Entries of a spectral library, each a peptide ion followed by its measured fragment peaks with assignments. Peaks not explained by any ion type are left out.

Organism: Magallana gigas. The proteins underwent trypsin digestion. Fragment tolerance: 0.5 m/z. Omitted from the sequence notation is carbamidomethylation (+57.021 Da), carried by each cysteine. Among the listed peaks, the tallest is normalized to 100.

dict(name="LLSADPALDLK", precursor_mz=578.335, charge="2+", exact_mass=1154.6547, mz=[569.43,929.48,930.49,656.37,227.17,771.46,199.13,500.33,842.42,456.48,657.37,772.42,367.32,843.49,465.32,314.35,501.32,781.50,896.53,368.35], y=[100,73,32,17,15,12,10,9,7,5,5,5,4,4,4,4,3,3,2,2], assignment=["precursor-18^2+","y9","y9 13C","y6","b2","y7","a2","b5","y8","y9-18^2+","y6 13C","y7 13C","b4-18","y8 13C","y9^2+","b3","b5 13C","b8","b9","b4-18 13C"])
P(correct): 99%

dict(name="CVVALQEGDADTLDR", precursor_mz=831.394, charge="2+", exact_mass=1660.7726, mz=[862.39,1119.47,991.42,1303.58,800.35,1232.59,1120.49,543.27,992.40,822.32,863.37,1102.46,430.28,1304.61,359.28,1402.68,805.27,690.26,619.35,671.37,1233.56,504.27,515.31,1158.55,801.50,1403.73,972.35,1103.48,672.42,1043.52,806.44], y=[100,88,83,63,52,47,40,37,36,33,32,32,30,28,28,27,26,25,24,24,24,22,17,16,14,14,13,13,12,12,12], assignment=["y8","y10","y9","y12","b7","y11","y10 13C","b5","y9 13C","precursor-18^2+","y8 13C","y10-17","b4","y12 13C","b3","y13","y7","y6","y5","b6","y11 13C","y4","a5","b11","b7 13C","y13 13C","b9","y10-17 13C","b6 13C","b10","y7 13C"])
P(correct): 99%